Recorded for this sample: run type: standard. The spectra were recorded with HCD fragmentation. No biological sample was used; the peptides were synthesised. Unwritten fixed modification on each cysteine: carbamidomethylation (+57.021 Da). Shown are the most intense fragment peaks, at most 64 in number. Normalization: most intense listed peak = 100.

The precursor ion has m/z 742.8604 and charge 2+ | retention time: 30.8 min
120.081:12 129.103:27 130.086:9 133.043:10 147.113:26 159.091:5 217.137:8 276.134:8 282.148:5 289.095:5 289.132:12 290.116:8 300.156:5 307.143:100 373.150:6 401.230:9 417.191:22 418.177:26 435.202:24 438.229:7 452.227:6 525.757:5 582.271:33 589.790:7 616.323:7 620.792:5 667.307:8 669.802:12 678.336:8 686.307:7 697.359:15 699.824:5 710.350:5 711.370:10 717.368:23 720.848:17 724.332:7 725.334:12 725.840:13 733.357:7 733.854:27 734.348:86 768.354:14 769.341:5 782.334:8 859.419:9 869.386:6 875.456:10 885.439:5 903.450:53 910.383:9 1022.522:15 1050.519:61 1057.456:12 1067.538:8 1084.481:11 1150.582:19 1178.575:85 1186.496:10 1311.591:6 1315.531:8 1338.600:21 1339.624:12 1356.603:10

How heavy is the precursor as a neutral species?
Neutral mass: 1483.706 Da; formula: (m/z − 1.00728) × 2.

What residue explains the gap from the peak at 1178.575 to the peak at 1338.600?
Gap 160.025: cysteine (C) with carbamidomethylation, residue mass 160.031.

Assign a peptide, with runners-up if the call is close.
IMRTNTWFQCK
Reliability: 99%
Could also be: none

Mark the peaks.
imm. F = 120.081; y1-H2O = 129.103; y1-NH3 = 130.086; imm. C(cam) = 133.043; y1 = 147.113; imm. W = 159.091; a2 = 217.137; internal FQ = 276.134; internal QC = 289.095; y2-H2O = 289.132; y2-NH3 = 290.116; b5-NH3++ = 300.156; y2 = 307.143; b3 = 401.230; y3-H2O = 417.191; y3-NH3 = 418.177; y3 = 435.202; b7++ = 452.227; b8++ = 525.757; y4 = 582.271; b9++ = 589.790; b5 = 616.323; y9++ = 620.792; b10++ = 669.802; y10++ = 686.307; b6 = 717.368; parent-H2O++ = 733.854; parent-NH3++ = 734.348; y5 = 768.354; y6 = 869.386; a7 = 875.456; b7-H2O = 885.439; b7 = 903.450; a8 = 1022.522; b8 = 1050.519; y8 = 1084.481; a9 = 1150.582; b9 = 1178.575; b10 = 1338.600

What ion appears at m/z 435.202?
The peak at m/z 435.202 is y3: the last 3 residues (QCK), charge 1+.

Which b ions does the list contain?
b3, b5, b6, b7, b8, b9 and b10.